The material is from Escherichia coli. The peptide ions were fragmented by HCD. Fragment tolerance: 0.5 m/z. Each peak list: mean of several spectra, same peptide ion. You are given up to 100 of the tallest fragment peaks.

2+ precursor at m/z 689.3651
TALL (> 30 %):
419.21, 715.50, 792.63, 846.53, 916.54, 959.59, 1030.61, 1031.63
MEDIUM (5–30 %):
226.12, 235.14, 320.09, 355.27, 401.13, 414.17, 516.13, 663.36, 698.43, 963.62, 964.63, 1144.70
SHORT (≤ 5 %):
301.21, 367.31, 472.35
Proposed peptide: M(+15.99)SIAIMAGVLEAR
Confidence: strong, 90%
Modifications: oxidation on M1
Formula: C58H104N16O18S2
Calculated monoisotopic mass: 1376.7156 Da
Matched intensity: 70%
Bonds covered: 5 of 12
Order not shown by the fragments: M1-S2, A7-R13
Ion assignments:
y(7): 715.50
y(8): 846.53
y(9): 959.59
y(10): 1030.61
y(10) 2+: 516.13
b(2): 235.14
b(4): 419.21
b(6): 663.36
y(7)-NH3: 698.43
b(4)-H2O: 401.13
a(3): 320.09
y(10) 13C: 1031.63